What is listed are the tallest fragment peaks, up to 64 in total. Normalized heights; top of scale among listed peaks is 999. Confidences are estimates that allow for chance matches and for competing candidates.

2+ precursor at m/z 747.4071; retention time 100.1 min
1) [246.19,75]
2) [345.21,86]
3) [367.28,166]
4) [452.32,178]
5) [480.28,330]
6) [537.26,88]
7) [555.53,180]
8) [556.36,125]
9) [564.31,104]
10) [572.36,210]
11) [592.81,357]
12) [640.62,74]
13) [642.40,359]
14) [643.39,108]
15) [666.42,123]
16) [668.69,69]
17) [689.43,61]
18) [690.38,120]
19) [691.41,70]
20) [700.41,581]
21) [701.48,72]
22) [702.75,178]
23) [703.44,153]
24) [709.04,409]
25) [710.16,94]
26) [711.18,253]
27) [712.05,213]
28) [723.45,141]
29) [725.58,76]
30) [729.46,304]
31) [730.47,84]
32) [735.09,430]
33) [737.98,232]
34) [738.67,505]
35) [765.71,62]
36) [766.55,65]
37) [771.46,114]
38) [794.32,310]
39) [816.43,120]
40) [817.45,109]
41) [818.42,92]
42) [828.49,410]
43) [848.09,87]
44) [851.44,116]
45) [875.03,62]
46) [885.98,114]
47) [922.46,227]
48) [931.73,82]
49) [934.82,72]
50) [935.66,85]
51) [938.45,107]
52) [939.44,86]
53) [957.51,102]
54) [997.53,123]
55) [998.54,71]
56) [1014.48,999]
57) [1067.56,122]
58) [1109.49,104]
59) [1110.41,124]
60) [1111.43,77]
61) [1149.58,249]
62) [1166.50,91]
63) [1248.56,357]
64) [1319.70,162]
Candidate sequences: {"(pyro)-QVVGIGEGAGANIVAR": 0.99}
Modified residues: cyclisation to pyroglutamate on the N-terminus; Calculated mass: 1492.7998 Da; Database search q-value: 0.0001
Marked peaks: {"y2": 246.19, "y3": 345.21, "b4": 367.28, "a5": 452.32, "b5": 480.28, "b6": 537.26, "y12 2+": 564.31, "y5": 572.36, "y13 2+": 592.81, "y14 2+": 642.40, "y6": 643.39, "b7": 666.42, "y7": 700.41, "y7 iso1": 701.48, "b8": 723.45, "prec-H2O 2+": 738.67, "a9": 766.55, "y8": 771.46, "b9": 794.32, "y9": 828.49, "b10": 851.44, "b11": 922.46, "y10": 957.51, "y11-NH3": 997.53, "y11-NH3 iso1": 998.54, "y11": 1014.48, "b13": 1149.58, "b14": 1248.56, "b15": 1319.70}

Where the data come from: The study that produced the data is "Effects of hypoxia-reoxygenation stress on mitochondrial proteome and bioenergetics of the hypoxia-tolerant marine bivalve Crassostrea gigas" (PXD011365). Species: Magallana gigas. Sample conditions: material: gill mitochondria; extract: phosphoprotein-enriched mitochondrial proteins. For digestion, trypsin was used. The spectra were recorded with CID fragmentation. The fragment scans are low resolution (about ±0.5 m/z).